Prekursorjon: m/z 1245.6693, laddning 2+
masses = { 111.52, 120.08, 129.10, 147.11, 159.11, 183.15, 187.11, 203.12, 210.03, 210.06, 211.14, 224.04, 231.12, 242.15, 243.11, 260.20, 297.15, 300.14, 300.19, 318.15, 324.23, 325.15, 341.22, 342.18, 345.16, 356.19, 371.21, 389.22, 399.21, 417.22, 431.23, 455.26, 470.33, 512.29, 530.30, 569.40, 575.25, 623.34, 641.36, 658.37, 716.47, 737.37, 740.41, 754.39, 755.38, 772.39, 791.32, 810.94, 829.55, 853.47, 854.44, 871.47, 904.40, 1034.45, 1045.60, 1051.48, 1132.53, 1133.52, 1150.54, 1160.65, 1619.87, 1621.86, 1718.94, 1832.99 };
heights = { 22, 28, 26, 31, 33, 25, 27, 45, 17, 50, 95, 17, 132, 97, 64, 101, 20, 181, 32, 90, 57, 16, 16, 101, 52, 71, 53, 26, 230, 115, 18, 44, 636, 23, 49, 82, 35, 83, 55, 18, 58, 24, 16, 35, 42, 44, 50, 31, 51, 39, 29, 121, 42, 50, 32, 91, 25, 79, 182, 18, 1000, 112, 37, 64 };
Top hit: MVSVIQNVPTNFDTDLFVPIIK, high, 99%
Calculated monoisotopic mass: 2489.3240 Da; Share of listed intensity explained: 78%; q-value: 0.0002; Organism: Bacillus subtilis; Measured neutral mass: 2489.324 Da; Residues the ladder does not order: M1-V2, P9-F12, D13-D15, P19-I20
Ions assigned: immonium F (120.08); y1-H2O (129.10); y1 (147.11); internal-VS-CO (159.11); internal-PI-CO (183.15); internal-VS (187.11); a2 (203.12); internal-PI (211.14); b2 (231.12); internal-IQ (242.15); internal-QN (243.11); y2 (260.20); b3-H2O (300.14); internal-SVI (300.19); b3 (318.15); internal-PII (324.23); internal-VIQ (341.22); internal-QNV (342.18); internal-IQN (356.19); a4 (389.22); b4-H2O (399.21); b4 (417.22); internal-VIQN (455.26); y4 (470.33); b5-H2O (512.29); b5 (530.30); y5 (569.40); internal-PTNFD (575.25); y6 (716.47); b7-H2O (754.39); b7-NH3 (755.38); b7 (772.39); y7 (829.55); b8-H2O (853.47); b8-NH3 (854.44); b8 (871.47); y10 (1160.65); y14 (1619.87); y15 (1718.94); y16 (1832.99)

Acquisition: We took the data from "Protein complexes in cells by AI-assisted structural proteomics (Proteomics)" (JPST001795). The sample was sourced from Bacillus subtilis subsp. subtilis str. 168. enzyme=trypsin. Analysis was carried out on Q Exactive.